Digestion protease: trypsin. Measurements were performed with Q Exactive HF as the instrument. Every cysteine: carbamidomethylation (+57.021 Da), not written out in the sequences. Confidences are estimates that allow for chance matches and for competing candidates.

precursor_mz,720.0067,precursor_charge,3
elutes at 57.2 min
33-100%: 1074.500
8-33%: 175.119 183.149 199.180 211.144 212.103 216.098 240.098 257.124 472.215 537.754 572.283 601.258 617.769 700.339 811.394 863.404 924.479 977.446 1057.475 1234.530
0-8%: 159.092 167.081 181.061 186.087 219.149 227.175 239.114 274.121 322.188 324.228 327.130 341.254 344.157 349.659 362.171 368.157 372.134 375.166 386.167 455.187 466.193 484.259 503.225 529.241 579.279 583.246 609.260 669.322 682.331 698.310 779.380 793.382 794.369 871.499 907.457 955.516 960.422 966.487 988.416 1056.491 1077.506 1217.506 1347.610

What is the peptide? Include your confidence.
SQQQEPLLCPNYQSYFR 99%

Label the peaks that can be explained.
{"175.119": "y1", "183.149": "PL-CO internal", "199.180": "LL-CO internal", "211.144": "PL internal", "212.103": "PN internal", "216.098": "b2", "227.175": "LL internal", "257.124": "QQ internal", "274.121": "LC internal", "322.188": "y2", "324.228": "PLL internal", "327.130": "b3-NH3", "344.157": "b3", "368.157": "QQE-H2O internal", "372.134": "CPN internal", "375.166": "PNY internal", "386.167": "QQE internal", "455.187": "b4-NH3", "472.215": "b4", "484.259": "PLLC internal", "503.225": "PNYQ internal", "529.241": "y8-NH3^2", "537.754": "y8^2", "572.283": "y4", "583.246": "b5-H2O", "601.258": "b5", "609.260": "y9-NH3^2", "617.769": "y9^2", "682.331": "y5-H2O", "698.310": "b6", "700.339": "y5", "779.380": "y12^2", "793.382": "b7-H2O", "794.369": "b7-NH3", "811.394": "b7", "863.404": "y6", "907.457": "b8-NH3", "924.479": "b8", "960.422": "y7-NH3", "977.446": "y7", "1056.491": "y8-H2O", "1057.475": "y8-NH3", "1074.500": "y8", "1217.506": "y9-NH3", "1234.530": "y9", "1347.610": "y10"}

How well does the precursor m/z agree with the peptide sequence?
Theoretical m/z = 720.0056, thus error = +1.5 ppm.